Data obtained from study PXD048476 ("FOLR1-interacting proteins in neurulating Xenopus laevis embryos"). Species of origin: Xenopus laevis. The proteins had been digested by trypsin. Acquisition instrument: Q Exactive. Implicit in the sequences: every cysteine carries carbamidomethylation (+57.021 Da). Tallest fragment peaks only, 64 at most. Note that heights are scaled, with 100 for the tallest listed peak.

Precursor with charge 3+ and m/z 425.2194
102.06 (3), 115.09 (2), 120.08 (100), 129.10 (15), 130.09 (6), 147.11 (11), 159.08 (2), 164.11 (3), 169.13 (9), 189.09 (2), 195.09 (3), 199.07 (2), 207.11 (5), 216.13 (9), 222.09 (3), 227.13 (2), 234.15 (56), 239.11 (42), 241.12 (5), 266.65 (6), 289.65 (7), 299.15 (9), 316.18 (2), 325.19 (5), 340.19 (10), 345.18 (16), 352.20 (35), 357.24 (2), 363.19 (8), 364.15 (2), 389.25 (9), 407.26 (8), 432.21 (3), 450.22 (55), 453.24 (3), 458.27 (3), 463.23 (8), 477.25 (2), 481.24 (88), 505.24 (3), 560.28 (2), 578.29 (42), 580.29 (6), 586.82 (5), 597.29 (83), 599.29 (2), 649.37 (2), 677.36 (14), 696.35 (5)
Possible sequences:
1) THIEPVFSESK, very strong, 99%
Modified residues: none | Calculated mass: 1272.6350 Da | Cleavages seen: 9 of 10 | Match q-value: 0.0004 | Measured neutral mass: 1272.636 Da
Explained peaks: imm(F) = 120.08; b(4) = 481.24; y(5) = 597.29; y(2) = 234.15; y(4) = 450.22; b(5) = 578.29; b(2) = 239.11; b(3) = 352.20; y(3)-H2O = 345.18; y(1)-H2O = 129.10; b(6) = 677.36; y(1) = 147.11; internal-IEP = 340.19; y(2)-H2O = 216.13; y(5)^2 = 299.15; y(3) = 363.19; b(4)-H2O = 463.23; b(5)^2 = 289.65; y(1)-NH3 = 130.09; b(4)^2 = 241.12; y(6) = 696.35; a(4) = 453.24; imm(E) = 102.06; y(4)-H2O = 432.21; b(5)-H2O = 560.28; internal-HIEP = 477.25; a(6) = 649.37; internal-FSE = 364.15